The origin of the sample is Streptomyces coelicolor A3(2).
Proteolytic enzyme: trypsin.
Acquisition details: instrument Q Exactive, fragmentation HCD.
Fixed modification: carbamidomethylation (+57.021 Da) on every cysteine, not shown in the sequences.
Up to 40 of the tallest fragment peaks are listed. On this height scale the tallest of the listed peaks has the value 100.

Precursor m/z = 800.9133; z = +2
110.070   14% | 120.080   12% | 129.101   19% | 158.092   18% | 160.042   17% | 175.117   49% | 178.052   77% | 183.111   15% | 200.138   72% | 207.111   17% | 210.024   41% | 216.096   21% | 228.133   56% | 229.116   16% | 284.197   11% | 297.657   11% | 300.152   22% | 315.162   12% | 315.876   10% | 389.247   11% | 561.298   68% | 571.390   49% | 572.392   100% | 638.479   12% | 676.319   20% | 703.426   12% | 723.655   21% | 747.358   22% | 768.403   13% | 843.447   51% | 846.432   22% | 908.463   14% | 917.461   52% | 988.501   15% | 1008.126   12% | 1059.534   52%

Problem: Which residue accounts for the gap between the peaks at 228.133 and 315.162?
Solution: It works out to 87.029, which fits serine (S) (residue mass 87.032).

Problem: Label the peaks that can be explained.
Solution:
175.117: y1 +R
389.247: y3 +LT
561.298: y5 +GD
676.319: y6 +N(deam)
747.358: y7 +A
846.432: y8 +V
917.461: y9 +A
988.501: y10 +A
1059.534: y11 +A
228.133: b2 +NI
315.162: b3 +S
158.092: y1-NH3
200.138: a2
216.096: internal SQ
229.116: internal DL

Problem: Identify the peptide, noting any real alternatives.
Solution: NISQVAAAVAN(deam)GDLTR
P(correct): 0.99

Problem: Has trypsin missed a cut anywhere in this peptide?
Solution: Zero.

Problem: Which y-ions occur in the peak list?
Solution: y1, y3, y5, y6, y7, y8, y9, y10 and y11.

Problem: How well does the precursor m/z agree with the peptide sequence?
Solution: From the calculated m/z, 800.9181, an error of -6.0 ppm follows.

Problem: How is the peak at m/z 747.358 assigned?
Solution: m/z 747.358 = y7; the last 7 residues (ANGDLTR), charge 1+.